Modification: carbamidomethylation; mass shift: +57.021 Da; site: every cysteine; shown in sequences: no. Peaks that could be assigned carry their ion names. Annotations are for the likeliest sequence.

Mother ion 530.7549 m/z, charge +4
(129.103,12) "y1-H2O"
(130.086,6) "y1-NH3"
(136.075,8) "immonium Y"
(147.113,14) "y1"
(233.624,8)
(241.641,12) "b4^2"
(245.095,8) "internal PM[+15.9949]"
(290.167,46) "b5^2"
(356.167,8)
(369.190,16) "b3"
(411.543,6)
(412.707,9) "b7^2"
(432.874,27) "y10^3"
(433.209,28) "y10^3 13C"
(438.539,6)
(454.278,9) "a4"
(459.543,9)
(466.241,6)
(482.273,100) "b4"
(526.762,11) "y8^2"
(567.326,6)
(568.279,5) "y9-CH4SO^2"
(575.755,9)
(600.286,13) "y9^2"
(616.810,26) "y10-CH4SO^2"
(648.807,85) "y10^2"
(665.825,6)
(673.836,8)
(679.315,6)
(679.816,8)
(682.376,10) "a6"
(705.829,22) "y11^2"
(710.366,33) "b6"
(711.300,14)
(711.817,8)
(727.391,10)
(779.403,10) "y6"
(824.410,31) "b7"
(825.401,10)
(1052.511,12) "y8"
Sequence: PRDIPMNPM[+15.9949]CIYRSPEK - 0.99
Modifications: oxidation on M9
Theoretical neutral mass: 2119.0013 Da
Share of listed intensity explained: 81%
Cleavages seen: 9 of 16
Protein match: Antithrombin-III (SERPINC1, P01008)
Residues the ladder does not order: P1-D3, C10-I11, Y12-E16

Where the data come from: The sample was taken from Homo sapiens. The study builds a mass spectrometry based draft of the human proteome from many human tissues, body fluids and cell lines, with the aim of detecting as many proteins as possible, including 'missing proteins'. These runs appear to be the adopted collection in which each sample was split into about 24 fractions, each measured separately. Peptides were produced with trypsin as the protease. MS2 fragmentation method: HCD.